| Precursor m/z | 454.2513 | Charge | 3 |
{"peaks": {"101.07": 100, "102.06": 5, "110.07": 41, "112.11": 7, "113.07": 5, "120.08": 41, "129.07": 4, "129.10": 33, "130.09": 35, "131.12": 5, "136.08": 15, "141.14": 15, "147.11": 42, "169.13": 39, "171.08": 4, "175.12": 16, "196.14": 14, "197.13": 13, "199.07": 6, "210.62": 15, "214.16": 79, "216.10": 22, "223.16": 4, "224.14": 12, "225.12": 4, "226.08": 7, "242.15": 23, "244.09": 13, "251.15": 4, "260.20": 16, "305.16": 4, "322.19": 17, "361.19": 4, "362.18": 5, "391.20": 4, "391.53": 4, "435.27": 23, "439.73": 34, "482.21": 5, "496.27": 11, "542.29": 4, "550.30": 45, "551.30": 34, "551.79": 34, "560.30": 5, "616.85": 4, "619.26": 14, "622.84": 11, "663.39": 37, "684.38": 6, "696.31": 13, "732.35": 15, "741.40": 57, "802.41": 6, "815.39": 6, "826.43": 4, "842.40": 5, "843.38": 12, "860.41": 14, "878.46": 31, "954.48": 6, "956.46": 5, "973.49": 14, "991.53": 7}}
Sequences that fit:
1. [+57.0215]-ALQLHGGYGFIK [0.80]
Peak identities:
101.07: a1
214.16: a2
741.40: y7
147.11: y1
120.08: F immonium
110.07: H immonium
130.09: y1-NH3
551.79: y10-NH3++
439.73: y8++
129.10: y1-H2O
878.46: y8
242.15: b2
260.20: y2
136.08: Y immonium
224.14: b2-H2O
496.27: y9++
991.53: y9
954.48: b9
684.38: y6
560.30: y10++
251.15: internal-LH
129.07: b1
616.85: y11++
223.16: internal-LH-CO

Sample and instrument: Material from Clostridioides difficile 630 was analysed. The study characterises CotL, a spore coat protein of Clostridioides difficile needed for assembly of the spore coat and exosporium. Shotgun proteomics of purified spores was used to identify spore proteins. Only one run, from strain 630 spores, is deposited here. Recorded for this sample: strain: 630; material: spores; extract: total spore proteins, urea 8 M. The peptides result from digestion with trypsin. The spectra come from Q Exactive HF, and fragmentation was by HCD.